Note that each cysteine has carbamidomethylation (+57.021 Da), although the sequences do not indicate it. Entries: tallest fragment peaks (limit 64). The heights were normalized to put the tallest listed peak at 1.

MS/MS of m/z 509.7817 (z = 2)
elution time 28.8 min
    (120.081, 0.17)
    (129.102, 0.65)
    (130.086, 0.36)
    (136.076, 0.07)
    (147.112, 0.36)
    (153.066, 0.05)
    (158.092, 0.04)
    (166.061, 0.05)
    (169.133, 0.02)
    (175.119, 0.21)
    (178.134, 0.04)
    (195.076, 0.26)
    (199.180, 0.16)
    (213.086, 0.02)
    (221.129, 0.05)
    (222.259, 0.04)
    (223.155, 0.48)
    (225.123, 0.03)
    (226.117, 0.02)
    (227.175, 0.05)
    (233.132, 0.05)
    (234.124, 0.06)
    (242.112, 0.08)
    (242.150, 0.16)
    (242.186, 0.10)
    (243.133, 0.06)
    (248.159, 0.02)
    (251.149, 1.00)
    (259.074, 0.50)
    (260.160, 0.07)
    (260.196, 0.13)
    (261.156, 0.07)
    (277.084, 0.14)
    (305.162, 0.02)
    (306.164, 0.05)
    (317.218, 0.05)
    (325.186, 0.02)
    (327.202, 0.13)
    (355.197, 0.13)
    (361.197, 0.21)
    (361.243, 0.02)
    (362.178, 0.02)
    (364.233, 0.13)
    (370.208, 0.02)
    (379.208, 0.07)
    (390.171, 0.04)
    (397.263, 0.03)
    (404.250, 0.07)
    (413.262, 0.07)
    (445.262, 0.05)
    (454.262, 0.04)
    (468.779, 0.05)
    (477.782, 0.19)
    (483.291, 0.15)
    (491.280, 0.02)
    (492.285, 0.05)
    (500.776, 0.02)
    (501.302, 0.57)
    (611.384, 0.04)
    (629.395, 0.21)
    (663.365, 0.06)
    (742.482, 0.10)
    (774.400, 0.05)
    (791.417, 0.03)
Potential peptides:
- [+42.0106]-SM[+15.9949]LKPSGLK (99%)
Mods: acetylation on the N-terminus and oxidation on M2 | Elemental formula: C44H79N11O14S | Calculated mass: 1017.5529 Da | Precursor mass error: -3.9 ppm | Share of listed intensity explained: 52% | Bonds covered: 8 of 8 | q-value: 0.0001 | Source protein: CAP-Gly domain-containing linker protein 1 (Clip1, Q922J3) | Position in protein: 2-10 | Measured neutral mass: 1017.549 Da
Assigned peaks: 129.102 -> y1-H2O, 130.086 -> y1-NH3, 147.112 -> y1, 213.086 -> b2-CH4SO, 242.112 -> int. PSG, 242.150 -> y5-H2O(2+), 242.186 -> y2-H2O, 259.074 -> b2-H2O, 260.196 -> y2, 277.084 -> b2, 317.218 -> y3, 355.197 -> int. PSGL, 362.178 -> a3, 370.208 -> int. KPSG, 390.171 -> b3, 404.250 -> y4, 413.262 -> y8-CH4SO(2+), 445.262 -> y8(2+), 454.262 -> b4-CH4SO, 477.782 -> p-CH4SO(2+), 483.291 -> y5-H2O, 500.776 -> p-H2O(2+), 501.302 -> y5, 611.384 -> y6-H2O, 629.395 -> y6, 742.482 -> y7

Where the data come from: organism=Mus musculus. Experimental condition: material: male germ cells; fraction: fraction 5. The protease used was trypsin. Run on Q Exactive HF, fragmented with HCD.